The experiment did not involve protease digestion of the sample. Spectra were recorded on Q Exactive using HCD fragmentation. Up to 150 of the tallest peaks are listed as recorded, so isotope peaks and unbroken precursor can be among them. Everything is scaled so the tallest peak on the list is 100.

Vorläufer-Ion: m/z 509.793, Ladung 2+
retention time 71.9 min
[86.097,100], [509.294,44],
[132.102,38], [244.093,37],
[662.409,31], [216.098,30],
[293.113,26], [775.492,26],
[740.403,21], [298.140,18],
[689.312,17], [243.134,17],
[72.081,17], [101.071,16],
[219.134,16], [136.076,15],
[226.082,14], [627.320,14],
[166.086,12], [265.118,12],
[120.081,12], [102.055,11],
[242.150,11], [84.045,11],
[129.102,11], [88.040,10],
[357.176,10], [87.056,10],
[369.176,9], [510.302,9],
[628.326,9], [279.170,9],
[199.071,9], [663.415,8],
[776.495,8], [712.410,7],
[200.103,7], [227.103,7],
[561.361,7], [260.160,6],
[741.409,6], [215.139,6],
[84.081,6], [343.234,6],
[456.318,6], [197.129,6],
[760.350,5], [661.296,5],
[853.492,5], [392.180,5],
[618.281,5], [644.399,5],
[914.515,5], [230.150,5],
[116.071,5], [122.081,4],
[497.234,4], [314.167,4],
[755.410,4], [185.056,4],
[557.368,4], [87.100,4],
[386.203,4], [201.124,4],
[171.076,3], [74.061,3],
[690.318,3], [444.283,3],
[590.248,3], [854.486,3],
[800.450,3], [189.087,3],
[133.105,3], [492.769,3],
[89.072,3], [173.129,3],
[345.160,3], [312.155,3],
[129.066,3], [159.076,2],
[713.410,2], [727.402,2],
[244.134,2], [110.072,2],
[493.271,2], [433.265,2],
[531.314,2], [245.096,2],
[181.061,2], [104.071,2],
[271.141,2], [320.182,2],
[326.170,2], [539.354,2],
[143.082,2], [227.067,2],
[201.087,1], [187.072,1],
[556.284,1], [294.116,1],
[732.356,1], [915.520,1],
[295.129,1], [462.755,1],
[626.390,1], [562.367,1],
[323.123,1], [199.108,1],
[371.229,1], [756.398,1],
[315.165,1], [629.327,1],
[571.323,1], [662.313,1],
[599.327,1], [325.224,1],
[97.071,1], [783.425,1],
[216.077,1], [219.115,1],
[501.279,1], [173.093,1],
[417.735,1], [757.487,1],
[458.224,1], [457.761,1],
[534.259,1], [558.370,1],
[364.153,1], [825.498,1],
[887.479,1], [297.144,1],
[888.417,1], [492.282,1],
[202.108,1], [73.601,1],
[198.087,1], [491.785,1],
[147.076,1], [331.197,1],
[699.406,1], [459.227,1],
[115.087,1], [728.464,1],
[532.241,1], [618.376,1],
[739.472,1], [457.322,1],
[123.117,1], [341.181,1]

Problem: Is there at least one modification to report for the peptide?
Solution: The answer is no.

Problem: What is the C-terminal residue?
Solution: Leucine or isoleucine, written L/I.

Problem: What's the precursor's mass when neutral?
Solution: The neutral mass is 1017.571 Da, from (m/z − 1.00728) × 2.

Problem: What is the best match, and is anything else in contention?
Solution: NEITKLTSL
Match confidence: 0.99
Next best: nothing close

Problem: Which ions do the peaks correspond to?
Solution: immonium T = 74.061; immonium E-H2O = 84.045; immonium K-NH3 = 84.081; immonium L/I = 86.097; a(1) = 87.056; immonium L/I isotope = 87.100; immonium E = 102.055; y(1) = 132.102; y(1) isotope = 133.105; internal TS-H2O = 171.076; internal TS = 189.087; internal IT-H2O = 197.129; y(2)-H2O = 201.124; internal IT = 215.139; a(2) = 216.098; y(2) = 219.134; b(2)-H2O = 226.082; b(2)-NH3 = 227.067; internal TK = 230.150; internal EI = 243.134; b(2) = 244.093; b(2) isotope = 245.096; y(3) = 320.182; internal ITK-H2O = 325.224; internal ITK = 343.234; b(3) = 357.176; y(4) = 433.265; internal TKLT = 444.283; internal ITKL = 456.318; internal ITKL isotope = 457.322; b(4) = 458.224; p-NH3 2+ = 501.279; y(5) = 561.361; y(5) isotope = 562.367; y(6)-H2O = 644.399; y(6) = 662.409; y(6) isotope = 663.415; b(6) = 699.406; y(7)-H2O = 757.487; y(7) = 775.492; y(7) isotope = 776.495; b(7)-NH3 = 783.425; b(7) = 800.450; b(8) = 887.479

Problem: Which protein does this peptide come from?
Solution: Centromere-associated protein E (CENPE, Q02224), residues 695 to 703.

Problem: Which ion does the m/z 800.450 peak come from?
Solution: The signal at m/z 800.450 is annotated b(7): the first 7 residues (NEITKLT), charge 1+.

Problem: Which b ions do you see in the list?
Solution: b2, b3, b4, b6, b7 and b8.